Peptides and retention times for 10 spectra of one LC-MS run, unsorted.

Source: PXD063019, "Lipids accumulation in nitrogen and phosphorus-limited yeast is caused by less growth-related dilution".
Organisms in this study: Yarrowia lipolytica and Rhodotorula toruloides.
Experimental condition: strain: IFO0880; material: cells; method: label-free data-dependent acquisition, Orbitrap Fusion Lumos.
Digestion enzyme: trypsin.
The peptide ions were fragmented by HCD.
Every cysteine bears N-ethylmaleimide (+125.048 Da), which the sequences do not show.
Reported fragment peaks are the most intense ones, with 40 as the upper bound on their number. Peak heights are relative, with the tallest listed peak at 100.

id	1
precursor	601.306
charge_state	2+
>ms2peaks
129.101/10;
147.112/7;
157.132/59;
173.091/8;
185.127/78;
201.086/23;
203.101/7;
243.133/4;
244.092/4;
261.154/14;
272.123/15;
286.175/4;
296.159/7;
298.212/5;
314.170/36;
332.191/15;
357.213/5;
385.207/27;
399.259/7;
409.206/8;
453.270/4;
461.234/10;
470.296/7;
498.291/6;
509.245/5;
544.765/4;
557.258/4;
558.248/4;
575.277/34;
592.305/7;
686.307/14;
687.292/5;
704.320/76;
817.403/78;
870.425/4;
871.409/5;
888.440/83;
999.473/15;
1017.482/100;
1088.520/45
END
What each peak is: 1017.482 y9; 888.440 y8; 185.127 b2; 817.403 y7; 704.320 y6; 157.132 a2; 1088.520 y10; 314.170 b3; 575.277 y5; 385.207 b4; 201.086 int. AE; 272.123 int. AEA; 999.473 y9-H2O; 332.191 y3; 261.154 y2; 686.307 y6-H2O; 461.234 y4; 129.101 y1-H2O; 409.206 y7++; 173.091 int. AE-CO; 296.159 b3-H2O; 147.112 y1; 470.296 a5; 592.305 precursor-H2O++; 498.291 b5; 357.213 a4; 871.409 y8-NH3; 509.245 y9++; 687.292 y6-NH3; 286.175 a3; 558.248 y5-NH3; 243.133 int. LE; 544.765 y10++; 244.092 int. EN; 870.425 b8
Proposed peptide: LAEALENEANK (99%)
RT: 32.3 min

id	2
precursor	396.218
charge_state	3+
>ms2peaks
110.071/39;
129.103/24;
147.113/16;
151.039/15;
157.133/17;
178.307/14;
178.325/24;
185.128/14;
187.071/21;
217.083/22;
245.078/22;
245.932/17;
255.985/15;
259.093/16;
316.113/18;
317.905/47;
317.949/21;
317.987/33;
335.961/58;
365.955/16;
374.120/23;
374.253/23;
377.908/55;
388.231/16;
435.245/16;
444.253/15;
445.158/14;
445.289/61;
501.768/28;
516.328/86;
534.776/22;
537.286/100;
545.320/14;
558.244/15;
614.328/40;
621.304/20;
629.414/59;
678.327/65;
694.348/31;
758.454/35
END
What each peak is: 537.286 y10++; 516.328 y5; 445.289 y4; 629.414 y6; 758.454 y7; 501.768 y9++; 129.103 y1-H2O; 374.253 y3; 374.120 int. DEE; 217.083 int. DE-CO; 245.078 int. DE; 187.071 int. AD; 316.113 int. ADE; 157.133 a2; 259.093 int. EE; 147.113 y1; 435.245 y8-H2O++; 558.244 b5; 444.253 y8++; 445.158 int. ADEE; 185.128 b2
Proposed peptide: IADEELAAARK (99%)
RT: 27.4 min

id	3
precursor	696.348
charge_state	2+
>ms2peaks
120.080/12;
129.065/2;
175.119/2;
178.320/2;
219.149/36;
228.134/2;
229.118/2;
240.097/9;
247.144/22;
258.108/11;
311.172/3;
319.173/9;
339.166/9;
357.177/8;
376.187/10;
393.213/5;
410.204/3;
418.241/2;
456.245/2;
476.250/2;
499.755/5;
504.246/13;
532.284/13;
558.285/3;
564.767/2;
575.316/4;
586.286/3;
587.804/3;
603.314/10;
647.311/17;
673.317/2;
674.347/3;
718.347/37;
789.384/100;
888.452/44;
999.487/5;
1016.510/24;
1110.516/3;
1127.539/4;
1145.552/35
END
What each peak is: 789.384 y8; 888.452 y9; 718.347 y7; 219.149 a2; 1145.552 y11; 1016.510 y10; 247.144 b2; 647.311 y6; 532.284 y5; 504.246 b4; 120.080 immonium F; 258.108 int. EQ; 603.314 b5; 376.187 b3; 339.166 int. VEQ-H2O; 319.173 y3; 240.097 int. EQ-H2O; 357.177 int. VEQ; 999.487 y10-NH3; 499.755 y10-H2O++; 575.316 a5; 1127.539 y11-H2O; 586.286 b5-NH3; 674.347 b6; 418.241 y4; 456.245 int. VEQV; 229.118 int. VE; 564.767 y11-NH3++; 228.134 int. QV; 175.119 y1; 476.250 a4
Proposed peptide: FVEQVAADNVGSR (99%)
RT: 38.4 min

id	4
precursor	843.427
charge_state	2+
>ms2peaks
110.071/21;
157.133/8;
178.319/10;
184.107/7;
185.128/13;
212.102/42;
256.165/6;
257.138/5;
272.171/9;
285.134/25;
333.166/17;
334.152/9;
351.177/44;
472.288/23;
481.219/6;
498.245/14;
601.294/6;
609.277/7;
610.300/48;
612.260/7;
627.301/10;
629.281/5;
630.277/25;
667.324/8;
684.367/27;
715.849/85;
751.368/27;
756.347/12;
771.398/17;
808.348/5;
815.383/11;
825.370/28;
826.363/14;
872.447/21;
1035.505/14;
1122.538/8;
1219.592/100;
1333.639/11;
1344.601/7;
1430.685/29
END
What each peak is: 1219.592 y11; 715.849 y13++; 610.300 y11++; 212.102 int. PN; 1430.685 y13; 751.368 y14++; 684.367 y6; 472.288 y4; 872.447 y8; 771.398 y7; 1035.505 y9; 185.128 b2; 1333.639 y12; 272.171 y2; 157.133 a2; 1122.538 y10; 667.324 y12++; 184.107 int. PN-CO; 601.294 y11-H2O++; 256.165 b3
Proposed peptide: ALAPNPSYTSPDSIPR (99%)
RT: 49.0 min

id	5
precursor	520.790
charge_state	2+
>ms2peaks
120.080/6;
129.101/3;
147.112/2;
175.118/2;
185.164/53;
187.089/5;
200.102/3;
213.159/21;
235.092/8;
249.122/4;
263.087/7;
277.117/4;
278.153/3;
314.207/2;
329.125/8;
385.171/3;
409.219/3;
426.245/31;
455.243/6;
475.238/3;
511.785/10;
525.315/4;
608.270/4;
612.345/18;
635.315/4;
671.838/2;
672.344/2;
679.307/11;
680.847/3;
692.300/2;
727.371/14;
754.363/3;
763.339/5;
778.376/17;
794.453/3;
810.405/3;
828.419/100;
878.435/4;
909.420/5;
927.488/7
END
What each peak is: 828.419 y8; 185.164 a2; 426.245 y4; 213.159 b2; 612.345 y6; 727.371 y7; 511.785 precursor-H2O++; 927.488 y9; 455.243 y9-H2O++; 525.315 y5; 409.219 y4-NH3; 810.405 y8-H2O; 314.207 b3; 175.118 y1
Proposed peptide: LVTDSVPGPR (99%)
Another precursor seems to contribute: MMVAMDSGAK (2+, m/z 520.73): 147.112 y1; 263.087 b2; 608.270 y6; 679.307 y7; 778.376 y8; 909.420 y9
RT: 37.8 min

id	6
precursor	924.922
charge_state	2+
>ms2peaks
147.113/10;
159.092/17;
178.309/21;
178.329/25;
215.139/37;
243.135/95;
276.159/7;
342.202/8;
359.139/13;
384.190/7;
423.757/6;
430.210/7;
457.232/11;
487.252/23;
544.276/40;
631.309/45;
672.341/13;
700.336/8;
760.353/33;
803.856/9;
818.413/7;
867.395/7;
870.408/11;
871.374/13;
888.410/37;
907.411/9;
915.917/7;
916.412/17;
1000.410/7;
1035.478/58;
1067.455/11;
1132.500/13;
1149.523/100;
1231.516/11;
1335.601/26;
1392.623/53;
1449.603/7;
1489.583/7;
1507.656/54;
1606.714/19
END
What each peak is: 1149.523 y10; 243.135 b2; 1035.478 y9; 1507.656 y13; 1392.623 y12; 631.309 y6; 544.276 y5; 215.139 a2; 888.410 y8; 760.353 y7; 1335.601 y11; 487.252 y4; 1606.714 y14; 916.412 precursor-NH3++; 159.092 immonium W; 359.139 int. DGW; 1132.500 y10-NH3; 871.374 y8-NH3; 672.341 a6; 870.408 y8-H2O; 457.232 b4; 147.113 y1; 803.856 y14++; 700.336 b6; 342.202 b3; 915.917 precursor-H2O++; 276.159 y2
Proposed peptide: LEVDGWNFQESGPNEK (99%)
RT: 65.1 min

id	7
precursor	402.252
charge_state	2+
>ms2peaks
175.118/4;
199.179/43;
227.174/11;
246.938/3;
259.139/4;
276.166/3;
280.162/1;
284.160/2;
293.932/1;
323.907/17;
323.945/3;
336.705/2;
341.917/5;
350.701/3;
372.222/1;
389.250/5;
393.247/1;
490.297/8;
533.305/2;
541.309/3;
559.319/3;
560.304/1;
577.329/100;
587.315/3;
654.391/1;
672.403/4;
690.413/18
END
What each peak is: 577.329 y5; 199.179 a2; 690.413 y6; 227.174 b2; 490.297 y4; 389.250 y3; 175.118 y1; 259.139 y2-NH3; 672.403 y6-H2O; 559.319 y5-H2O; 276.166 y2; 336.705 y6-H2O++; 560.304 y5-NH3; 393.247 precursor-H2O++; 372.222 y3-NH3; 280.162 y5-H2O++
Proposed peptide: LLSTITR (99%)
RT: 36.2 min

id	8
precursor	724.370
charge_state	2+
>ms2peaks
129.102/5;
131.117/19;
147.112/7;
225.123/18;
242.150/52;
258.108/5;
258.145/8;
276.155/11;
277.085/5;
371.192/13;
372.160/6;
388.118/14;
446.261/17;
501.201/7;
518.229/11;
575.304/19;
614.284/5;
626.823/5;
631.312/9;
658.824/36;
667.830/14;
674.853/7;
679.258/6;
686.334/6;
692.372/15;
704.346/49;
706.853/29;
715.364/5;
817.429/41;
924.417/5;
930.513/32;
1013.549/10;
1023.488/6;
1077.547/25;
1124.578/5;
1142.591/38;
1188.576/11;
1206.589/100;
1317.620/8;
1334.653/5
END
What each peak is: 1206.589 y10; 242.150 b2; 704.346 y6; 817.429 y7; 1142.591 y10-CH4SO; 658.824 y11-H2O++; 930.513 y8; 1077.547 y9; 575.304 y5; 225.123 b2-NH3; 446.261 y4; 692.372 precursor-CH4SO++; 667.830 y11++; 371.192 b3; 1188.576 y10-H2O; 276.155 y2; 518.229 b4; 1013.549 y9-CH4SO; 631.312 b5; 258.145 y2-H2O; 1317.620 y11-NH3; 147.112 y1; 501.201 b4-NH3; 686.334 y6-H2O; 258.108 int. QE; 277.085 int. EM[Oxidation]; 129.102 y1-H2O; 614.284 b5-NH3; 1334.653 y11; 715.364 precursor-H2O++
Proposed peptide: IQEM[Oxidation]LIEEGIEK (99%)
RT: 51.6 min

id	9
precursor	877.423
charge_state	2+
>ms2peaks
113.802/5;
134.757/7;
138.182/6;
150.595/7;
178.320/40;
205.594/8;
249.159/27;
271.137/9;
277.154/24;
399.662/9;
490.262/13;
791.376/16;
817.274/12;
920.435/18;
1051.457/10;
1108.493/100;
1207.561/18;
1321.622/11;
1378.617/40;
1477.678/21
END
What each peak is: 1108.493 y10; 1378.617 y13; 249.159 a2; 277.154 b2; 1477.678 y14; 920.435 y8; 1207.561 y11; 791.376 y7; 490.262 y4; 1321.622 y12; 1051.457 y9
Proposed peptide: LYVGNVGMEATEESVR (99%)
RT: 56.8 min

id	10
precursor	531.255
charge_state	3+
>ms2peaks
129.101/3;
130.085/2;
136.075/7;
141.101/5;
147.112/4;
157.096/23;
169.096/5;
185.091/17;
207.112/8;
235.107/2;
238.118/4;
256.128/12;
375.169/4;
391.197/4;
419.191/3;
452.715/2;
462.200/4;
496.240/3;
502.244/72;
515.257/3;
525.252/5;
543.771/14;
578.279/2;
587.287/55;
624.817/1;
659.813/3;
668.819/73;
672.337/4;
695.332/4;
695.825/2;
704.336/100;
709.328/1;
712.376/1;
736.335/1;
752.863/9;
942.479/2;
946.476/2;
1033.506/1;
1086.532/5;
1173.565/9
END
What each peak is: 704.336 y12++; 668.819 y11++; 502.244 y13+++; 587.287 y10++; 157.096 a2; 185.091 b2; 543.771 y9++; 256.128 b3; 1173.565 y10; 752.863 y13++; 207.112 int. AY-CO; 136.075 immonium Y; 169.096 int. PA; 525.252 precursor-H2O+++; 141.101 int. PA-CO; 1086.532 y9; 462.200 y3; 147.112 y1; 672.337 y5; 238.118 b3-H2O; 375.169 y2; 391.197 a4; 695.332 y12-H2O++; 515.257 y8++; 659.813 y11-H2O++; 129.101 y1-H2O; 419.191 b4; 695.825 y12-NH3++; 235.107 int. AY; 130.085 y1-NH3; 578.279 y10-H2O++; 942.479 y7
Proposed peptide: SPAYSGSNRPISCK (99%)
RT: 31.4 min